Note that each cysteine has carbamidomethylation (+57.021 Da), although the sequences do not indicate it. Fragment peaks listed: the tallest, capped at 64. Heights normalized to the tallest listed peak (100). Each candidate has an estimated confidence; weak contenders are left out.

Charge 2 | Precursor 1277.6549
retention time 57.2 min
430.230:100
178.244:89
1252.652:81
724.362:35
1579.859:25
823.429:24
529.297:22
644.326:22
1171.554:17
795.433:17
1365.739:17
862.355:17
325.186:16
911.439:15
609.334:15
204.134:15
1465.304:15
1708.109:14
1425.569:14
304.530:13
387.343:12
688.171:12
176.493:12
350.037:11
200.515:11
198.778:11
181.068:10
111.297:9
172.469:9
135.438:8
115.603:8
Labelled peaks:
y2: 204.134
y4: 430.230
y5: 529.297
y6: 644.326
y12: 1252.652
y13: 1365.739
y15: 1579.859
b8: 862.355
y9-NH3: 911.439
b11-H2O: 1171.554
IPN internal: 325.186
PNIANV internal: 609.334
Candidate: AQADM[Oxidation]TDLLLTIPNIANVDVPEGK, 90%
Precursor mass error: -1.7 ppm; Explained intensity: 52%; Bond coverage: 8 of 23; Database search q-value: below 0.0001; Precursor neutral mass: 2553.295 Da; Order taken from the database: A1-L8, L10-T11, P13-V18, P21-E22, G23-K24

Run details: The sample was sourced from Prevotella intermedia ATCC 25611 = DSM 20706. Sample details: strain: ATCC 25611. For digestion, trypsin was used. Acquisition was done on Orbitrap Fusion Lumos.